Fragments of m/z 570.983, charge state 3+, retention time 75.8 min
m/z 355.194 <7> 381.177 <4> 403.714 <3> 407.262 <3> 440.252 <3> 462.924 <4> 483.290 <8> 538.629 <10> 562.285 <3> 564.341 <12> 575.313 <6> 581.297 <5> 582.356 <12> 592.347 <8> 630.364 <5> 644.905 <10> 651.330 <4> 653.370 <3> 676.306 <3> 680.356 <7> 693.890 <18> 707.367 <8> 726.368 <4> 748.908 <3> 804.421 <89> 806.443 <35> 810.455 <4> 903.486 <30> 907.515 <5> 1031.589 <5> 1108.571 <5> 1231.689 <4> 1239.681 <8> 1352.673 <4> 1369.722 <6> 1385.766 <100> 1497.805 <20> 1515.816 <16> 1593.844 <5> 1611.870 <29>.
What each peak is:
- 407.262: y(3)
- 592.347: y(5)
- 707.367: y(6)
- 804.421: y(7)
- 903.486: y(8)
- 1031.589: y(9)
- 1231.689: y(11)
- 1385.766: y(13)
- 1611.870: y(15)
- 806.443: y(15)++
- 680.356: b(7)
- 907.515: b(9)
- 726.368: b(14)++
- 575.313: y(5)-NH3
- 1497.805: y(14)-NH3
- 748.908: y(14)-H2O++
- 1593.844: y(15)-H2O
- 355.194: int(PGSI)
- 381.177: int(PEPG)
- 483.290: int(PGSIK)
- 582.356: int(PGSIKV)
Match: VPEPGSIKVPDQGFIK (99%)
Molecular formula: C79H127N19O23 | Explained intensity: 75% | Bonds covered: 10 of 15 | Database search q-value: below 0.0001 | Source protein: Small proline-rich protein 3 (SPRR3, Q9UBC9) | Residues: 109-124 | Protein's organism: Homo sapiens | Measured neutral mass: 1709.927 Da

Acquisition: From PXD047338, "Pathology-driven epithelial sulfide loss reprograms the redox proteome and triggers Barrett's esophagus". This sample is of Homo sapiens origin. Enzyme: trypsin. Mass spectrometer used: timsTOF Pro 2.